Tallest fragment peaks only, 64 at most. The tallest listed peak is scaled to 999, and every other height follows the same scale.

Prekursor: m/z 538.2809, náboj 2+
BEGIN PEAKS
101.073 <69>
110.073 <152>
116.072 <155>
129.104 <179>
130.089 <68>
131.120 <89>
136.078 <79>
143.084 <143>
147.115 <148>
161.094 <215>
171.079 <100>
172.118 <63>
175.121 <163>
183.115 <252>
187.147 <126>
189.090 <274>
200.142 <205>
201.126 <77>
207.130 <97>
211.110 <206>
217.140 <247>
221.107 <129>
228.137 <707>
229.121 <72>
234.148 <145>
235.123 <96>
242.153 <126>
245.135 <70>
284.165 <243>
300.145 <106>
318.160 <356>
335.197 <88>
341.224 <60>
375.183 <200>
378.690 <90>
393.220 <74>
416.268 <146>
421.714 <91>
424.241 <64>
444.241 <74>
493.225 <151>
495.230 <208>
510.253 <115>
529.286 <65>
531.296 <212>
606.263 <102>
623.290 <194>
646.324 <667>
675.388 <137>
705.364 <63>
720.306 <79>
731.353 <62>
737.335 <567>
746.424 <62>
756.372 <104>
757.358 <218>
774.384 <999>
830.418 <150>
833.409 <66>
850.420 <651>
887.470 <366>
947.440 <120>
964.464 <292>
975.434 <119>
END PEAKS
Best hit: STIQDDQIR
How sure: 99%
Chemical formula: C43H74N14O18; Calculated mass: 1074.5306 Da; Mass error: +15.5 ppm; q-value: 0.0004; Order not fixed by the main ion series: S1-T2, Q7-I8
Annotation: imm(Q) at 101.073 | a2 at 161.094 | b2-H2O at 171.079 | y1 at 175.121 | b2 at 189.090 | b3-H2O at 284.165 | y6-H2O^2+ at 378.690 | y3 at 416.268 | y7^2+ at 444.241 | y4 at 531.296 | y5 at 646.324 | y6-H2O at 756.372 | y6-NH3 at 757.358 | y6 at 774.384 | y7 at 887.470
Probably co-isolated: LNLNQC(+57.02)TSK (2+, m/z 539.28): y1 at 147.115 | b2 at 228.137 | y2 at 234.148 | y3 at 335.197 | b3 at 341.224 | y4 at 495.230 | y5 at 623.290 | y6 at 737.335 | y7 at 850.420 | y8 at 964.464

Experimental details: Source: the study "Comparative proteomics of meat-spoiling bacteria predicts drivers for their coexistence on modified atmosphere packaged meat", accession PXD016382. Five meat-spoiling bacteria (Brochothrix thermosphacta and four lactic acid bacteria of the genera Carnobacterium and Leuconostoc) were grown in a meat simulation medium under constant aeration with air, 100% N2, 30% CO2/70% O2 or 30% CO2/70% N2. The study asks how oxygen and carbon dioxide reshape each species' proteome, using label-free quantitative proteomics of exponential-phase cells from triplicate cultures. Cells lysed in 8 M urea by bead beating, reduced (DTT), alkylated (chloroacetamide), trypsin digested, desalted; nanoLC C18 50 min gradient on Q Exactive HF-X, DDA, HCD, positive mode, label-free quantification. Conditions of this sample: material: bacterial cells; medium: meat simulation medium; time: exponential growth phase. Proteolytic enzyme: trypsin. Peptides were fragmented with HCD and the spectra were recorded on Q Exactive HF-X.